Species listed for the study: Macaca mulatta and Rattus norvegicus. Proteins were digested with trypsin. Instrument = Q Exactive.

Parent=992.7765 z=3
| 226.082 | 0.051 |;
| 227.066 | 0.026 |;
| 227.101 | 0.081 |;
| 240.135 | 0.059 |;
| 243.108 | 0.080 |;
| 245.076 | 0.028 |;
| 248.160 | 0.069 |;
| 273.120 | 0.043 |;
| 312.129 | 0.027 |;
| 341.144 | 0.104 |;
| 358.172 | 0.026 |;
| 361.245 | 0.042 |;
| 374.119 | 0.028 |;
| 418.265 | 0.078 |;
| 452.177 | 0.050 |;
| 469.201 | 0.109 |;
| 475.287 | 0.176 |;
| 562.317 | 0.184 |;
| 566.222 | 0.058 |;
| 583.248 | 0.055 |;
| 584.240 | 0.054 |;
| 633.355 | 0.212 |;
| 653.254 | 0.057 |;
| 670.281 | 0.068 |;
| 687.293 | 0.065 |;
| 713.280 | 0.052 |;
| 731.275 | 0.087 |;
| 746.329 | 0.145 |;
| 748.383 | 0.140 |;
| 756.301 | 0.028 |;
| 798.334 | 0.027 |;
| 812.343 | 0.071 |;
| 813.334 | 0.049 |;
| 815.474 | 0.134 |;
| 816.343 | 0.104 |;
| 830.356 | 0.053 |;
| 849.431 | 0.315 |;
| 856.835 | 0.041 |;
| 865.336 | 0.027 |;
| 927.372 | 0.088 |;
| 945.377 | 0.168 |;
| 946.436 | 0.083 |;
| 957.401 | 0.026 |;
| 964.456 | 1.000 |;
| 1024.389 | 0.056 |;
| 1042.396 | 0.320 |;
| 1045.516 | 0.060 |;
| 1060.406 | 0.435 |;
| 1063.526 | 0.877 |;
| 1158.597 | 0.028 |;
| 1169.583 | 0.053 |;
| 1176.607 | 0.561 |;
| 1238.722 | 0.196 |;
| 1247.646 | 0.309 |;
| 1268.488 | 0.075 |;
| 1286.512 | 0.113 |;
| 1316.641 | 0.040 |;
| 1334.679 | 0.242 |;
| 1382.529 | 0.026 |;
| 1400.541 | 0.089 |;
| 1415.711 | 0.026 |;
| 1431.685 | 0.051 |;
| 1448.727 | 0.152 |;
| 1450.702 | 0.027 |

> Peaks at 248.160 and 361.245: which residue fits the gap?
For a gap of 113.085, the match is leucine or isoleucine (L/I), with residue mass 113.084.

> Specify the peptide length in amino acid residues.
Peptide length = 29 residues.

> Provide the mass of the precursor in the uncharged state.
2975.308 Da, found by subtracting 1.00728 from the m/z and multiplying the difference by 3.

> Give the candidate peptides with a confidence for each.
EDEKGGDVDDPENQNSALVDTDASGGLTK
How sure: 0.99

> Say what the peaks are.
b2-18 at 227.066, PE internal at 227.101, NQ internal at 243.108, b2 at 245.076, y2 at 248.160, NSA internal at 273.120, PEN internal at 341.144, KGGD internal at 358.172, y3 at 361.245, b3 at 374.119, y4 at 418.265, PENQ internal at 469.201, y5 at 475.287, y6 at 562.317, PENQN internal at 583.248, y7 at 633.355, PENQNS internal at 670.281, y8 at 748.383, b8-18 at 812.343, b8 at 830.356, y9 at 849.431, b16-17(2+) at 856.835, b16(2+) at 865.336, b9-18 at 927.372, b9 at 945.377, b18(2+) at 957.401, y10 at 964.456, b10-18 at 1042.396, y11-18 at 1045.516, b10 at 1060.406, y11 at 1063.526, y12-18 at 1158.597, y12 at 1176.607, y13 at 1247.646, b12-18 at 1268.488, y14 at 1334.679, b13-18 at 1382.529, b13 at 1400.541, y15-17 at 1431.685, y15 at 1448.727

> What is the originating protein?
A-kinase anchoring protein 12 (AKAP12, F7FKM0, Macaca mulatta), residues 1698 to 1726; the same sequence is also encoded elsewhere (other genes: 1).